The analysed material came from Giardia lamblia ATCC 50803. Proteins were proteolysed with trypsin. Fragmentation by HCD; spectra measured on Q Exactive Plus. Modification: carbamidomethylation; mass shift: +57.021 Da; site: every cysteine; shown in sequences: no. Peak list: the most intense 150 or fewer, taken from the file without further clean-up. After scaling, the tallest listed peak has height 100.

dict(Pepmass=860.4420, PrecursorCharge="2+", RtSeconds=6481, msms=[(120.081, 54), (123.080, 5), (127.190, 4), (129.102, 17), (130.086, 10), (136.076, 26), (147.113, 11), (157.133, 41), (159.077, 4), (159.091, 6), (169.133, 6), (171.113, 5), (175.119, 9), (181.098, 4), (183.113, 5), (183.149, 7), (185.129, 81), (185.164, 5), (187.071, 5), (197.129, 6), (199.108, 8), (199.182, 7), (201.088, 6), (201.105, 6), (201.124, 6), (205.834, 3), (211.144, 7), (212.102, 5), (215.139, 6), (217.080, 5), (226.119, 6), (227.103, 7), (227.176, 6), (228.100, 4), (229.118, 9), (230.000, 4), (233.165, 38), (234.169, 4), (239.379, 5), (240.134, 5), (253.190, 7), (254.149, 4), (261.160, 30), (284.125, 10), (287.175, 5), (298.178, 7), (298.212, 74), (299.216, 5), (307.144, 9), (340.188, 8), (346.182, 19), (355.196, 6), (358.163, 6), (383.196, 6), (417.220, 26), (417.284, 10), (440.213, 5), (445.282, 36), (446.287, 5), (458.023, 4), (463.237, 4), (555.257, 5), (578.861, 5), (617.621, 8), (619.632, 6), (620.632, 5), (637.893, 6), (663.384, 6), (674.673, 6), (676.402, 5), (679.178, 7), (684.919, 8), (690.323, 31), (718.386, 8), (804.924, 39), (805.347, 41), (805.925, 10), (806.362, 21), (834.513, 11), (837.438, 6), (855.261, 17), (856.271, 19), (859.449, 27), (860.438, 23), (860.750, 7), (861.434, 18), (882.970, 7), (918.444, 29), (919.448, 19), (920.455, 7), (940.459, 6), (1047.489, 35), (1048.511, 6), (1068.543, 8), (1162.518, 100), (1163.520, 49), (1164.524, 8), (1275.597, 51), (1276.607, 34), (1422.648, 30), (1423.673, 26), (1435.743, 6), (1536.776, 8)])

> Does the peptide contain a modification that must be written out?
No.

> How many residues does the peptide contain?
15 residues.

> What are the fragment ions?
175.12 is y1, 346.18 is y3, 417.22 is y4, 690.32 is y6, 805.35 is y7, 918.44 is y8, 1047.49 is y9, 1162.52 is y10, 1275.60 is y11, 1422.65 is y12, 185.13 is b2, 298.21 is b3, 445.28 is b4, 157.13 is a2, 417.28 is a4, 860.44 is prec 2+, 199.18 is internal-IL-CO, 201.12 is internal-ID-CO, 227.18 is internal-IL, 229.12 is internal-ID, 233.17 is internal-LF-CO, 261.16 is internal-LF, 358.16 is internal-IDE, 120.08 is Imm-F, 234.17 is internal-LF-CO isotope, 299.22 is b3 isotope, 446.29 is b4 isotope, 919.45 is y8 isotope, 920.46 is y8 2nd isotope, 1163.52 is y10 isotope, 1164.52 is y10 2nd isotope, 1276.61 is y11 isotope

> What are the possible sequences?
AILFIDEIDCIAGNR, almost certain, 99%

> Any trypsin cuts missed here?
No, none.

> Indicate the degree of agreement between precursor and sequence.
By calculation the m/z is 860.4404, which means an error of +1.9 ppm.

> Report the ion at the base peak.
Peak m/z 1162.518 -> y10: the last 10 residues (DEIDCIAGNR), charge 1+.

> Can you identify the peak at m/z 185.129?
m/z 185.129 is labelled b2, which refers to the first 2 residues (AI), charge 1+.